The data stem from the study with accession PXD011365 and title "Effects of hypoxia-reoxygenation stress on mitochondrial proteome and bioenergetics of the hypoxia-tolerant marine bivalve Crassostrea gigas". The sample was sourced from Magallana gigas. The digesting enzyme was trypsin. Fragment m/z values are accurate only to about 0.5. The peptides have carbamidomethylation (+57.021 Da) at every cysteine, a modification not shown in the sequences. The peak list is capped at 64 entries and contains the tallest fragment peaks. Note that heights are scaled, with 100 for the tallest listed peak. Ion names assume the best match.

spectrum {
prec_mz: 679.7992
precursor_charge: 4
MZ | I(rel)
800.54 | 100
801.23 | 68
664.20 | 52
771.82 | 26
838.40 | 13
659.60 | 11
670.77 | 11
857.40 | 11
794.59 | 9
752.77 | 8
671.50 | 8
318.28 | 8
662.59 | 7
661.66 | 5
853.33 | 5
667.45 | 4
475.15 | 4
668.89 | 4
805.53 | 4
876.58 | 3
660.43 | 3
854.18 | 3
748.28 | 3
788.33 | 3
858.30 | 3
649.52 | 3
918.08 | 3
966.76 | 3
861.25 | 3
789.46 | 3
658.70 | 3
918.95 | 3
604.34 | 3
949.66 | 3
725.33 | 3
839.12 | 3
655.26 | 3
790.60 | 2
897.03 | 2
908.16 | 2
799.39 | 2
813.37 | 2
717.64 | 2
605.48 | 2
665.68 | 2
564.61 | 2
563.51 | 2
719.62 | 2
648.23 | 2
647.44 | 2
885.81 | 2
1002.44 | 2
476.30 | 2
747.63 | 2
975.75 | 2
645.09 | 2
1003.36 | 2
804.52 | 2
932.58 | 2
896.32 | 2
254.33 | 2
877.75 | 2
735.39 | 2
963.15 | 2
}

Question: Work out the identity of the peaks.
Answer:
y(4): 475.15
y(5) +E: 604.34
y(15)++: 918.08
y(19)+++: 752.77
y(21)+++ +SG: 800.54
y(22)+++ +I: 838.40
y(23)+++ +G: 857.40
b(3) +M(ox)GI: 318.28
y(21)-H2O+++: 794.59
b(21)+++ or y(20)+++: 771.82

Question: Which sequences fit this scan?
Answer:
1. M(ox)GISGPEGHEMCRPEEVEAEATQR, probability 0.90
2. MGISGPEGHEM(ox)CRPEEVEAEATQR, probability 0.05

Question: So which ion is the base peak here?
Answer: m/z 800.54 is y(21)+++: the last 21 residues (SGPEGHEMCRPEEVEAEATQR), charge 3+.